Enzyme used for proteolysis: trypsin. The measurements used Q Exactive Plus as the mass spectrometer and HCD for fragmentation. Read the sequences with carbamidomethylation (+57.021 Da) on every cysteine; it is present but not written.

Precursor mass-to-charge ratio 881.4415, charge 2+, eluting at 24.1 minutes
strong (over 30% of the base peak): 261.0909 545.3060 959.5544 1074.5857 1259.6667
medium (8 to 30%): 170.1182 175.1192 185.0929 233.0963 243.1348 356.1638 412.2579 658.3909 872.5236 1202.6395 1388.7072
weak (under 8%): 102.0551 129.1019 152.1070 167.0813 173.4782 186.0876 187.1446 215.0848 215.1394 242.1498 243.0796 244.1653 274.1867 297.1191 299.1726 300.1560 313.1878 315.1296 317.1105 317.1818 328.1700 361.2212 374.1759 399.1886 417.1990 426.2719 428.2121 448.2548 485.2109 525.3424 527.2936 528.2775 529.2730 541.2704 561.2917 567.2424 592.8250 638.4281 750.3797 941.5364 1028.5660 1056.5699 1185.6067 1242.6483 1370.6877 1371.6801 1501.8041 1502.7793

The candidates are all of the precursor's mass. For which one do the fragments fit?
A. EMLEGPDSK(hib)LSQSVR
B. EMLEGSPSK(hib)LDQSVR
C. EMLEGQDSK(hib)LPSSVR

It's C: EMLEGQDSK(hib)LPSSVR.

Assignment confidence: very likely, 90%
Assigned peaks: [(102.06, "a1"), (167.08, "int PS-H2O"), (175.12, "y1"), (185.09, "int PS"), (186.09, "int GQ"), (215.14, "int LE-CO"), (233.10, "a2"), (243.08, "b2-H2O"), (243.13, "int LE"), (261.09, "b2"), (274.19, "y2"), (297.12, "int EGQ-H2O"), (300.16, "int LEG"), (315.13, "int EGQ"), (356.16, "b3-H2O"), (361.22, "y3"), (374.18, "b3"), (399.19, "int DSK(hib)-H2O"), (417.20, "int DSK(hib)"), (448.25, "y4"), (485.21, "b4-H2O"), (527.29, "y5-H2O"), (528.28, "y5-NH3"), (545.31, "y5"), (592.83, "y10-H2O^2+"), (658.39, "y6"), (872.52, "y7"), (941.54, "y8-H2O"), (959.55, "y8"), (1056.57, "y9-H2O"), (1074.59, "y9"), (1185.61, "y10-NH3"), (1202.64, "y10"), (1242.65, "y11-NH3"), (1259.67, "y11"), (1370.69, "y12-H2O"), (1371.68, "y12-NH3"), (1388.71, "y12"), (1501.80, "y13")]